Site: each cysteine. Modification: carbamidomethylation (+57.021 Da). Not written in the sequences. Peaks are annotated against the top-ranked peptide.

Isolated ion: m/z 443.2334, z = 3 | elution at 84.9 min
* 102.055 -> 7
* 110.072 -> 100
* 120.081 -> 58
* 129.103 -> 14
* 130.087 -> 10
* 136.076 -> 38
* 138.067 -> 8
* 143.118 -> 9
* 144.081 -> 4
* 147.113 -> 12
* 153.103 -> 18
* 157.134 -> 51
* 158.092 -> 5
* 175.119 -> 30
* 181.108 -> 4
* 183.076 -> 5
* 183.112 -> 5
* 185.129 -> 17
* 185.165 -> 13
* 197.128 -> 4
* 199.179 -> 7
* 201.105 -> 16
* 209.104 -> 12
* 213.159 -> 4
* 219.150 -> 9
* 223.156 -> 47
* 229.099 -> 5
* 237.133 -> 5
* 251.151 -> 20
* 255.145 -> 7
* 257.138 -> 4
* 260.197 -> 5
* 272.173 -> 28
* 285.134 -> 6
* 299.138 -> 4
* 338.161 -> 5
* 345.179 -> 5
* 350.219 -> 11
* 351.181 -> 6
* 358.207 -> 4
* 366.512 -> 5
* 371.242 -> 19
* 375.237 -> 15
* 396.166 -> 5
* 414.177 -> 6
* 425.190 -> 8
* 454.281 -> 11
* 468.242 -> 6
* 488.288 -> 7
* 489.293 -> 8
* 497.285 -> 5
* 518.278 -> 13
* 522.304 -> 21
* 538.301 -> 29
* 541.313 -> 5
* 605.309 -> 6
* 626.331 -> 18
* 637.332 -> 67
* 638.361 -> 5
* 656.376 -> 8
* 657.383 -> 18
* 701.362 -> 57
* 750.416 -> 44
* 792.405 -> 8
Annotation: y1 +R = 175.119 | y2 +P = 272.173 | y3 +V = 371.242 | y4 +M(ox) = 518.278 | y5 +S = 605.309 | b2 +LV = 213.159 | b3 +H = 350.219 | b4 +F = 497.285 | b5 +E = 626.331 | y1-NH3 = 158.092 | y2-NH3 = 255.145 | y4-CH4SO = 454.281 | y5-CH4SO = 541.313 | y6-CH4SO = 638.361 | b7-H2O = 792.405 | a2 = 185.165 | internal HFE-H2O = 396.166 | internal HFE = 414.177 | E immonium = 102.055 | H immonium = 110.072 | F immonium = 120.081
ID: LVHFEPSM(ox)VPR - firm, 99%
Mods: oxidation on M8
Chemical formula: C60H94N16O16S
Calculated monoisotopic mass: 1326.6754 Da
Mass error: +2.2 ppm
Matched intensity: 36%
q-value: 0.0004
From protein: Mitochondrial amidoxime reducing component 1 (MTARC1, F1NXH1)
Protein positions: 178-188
Protein's organism: Gallus gallus
Precursor neutral mass: 1326.678 Da
Order not fixed by the main ion series: L1-V2

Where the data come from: The sample: organism: Gallus gallus; fraction: high-pH fraction 7. Proteins were proteolysed with trypsin. Fragmentation was carried out by HCD, with Q Exactive as the instrument.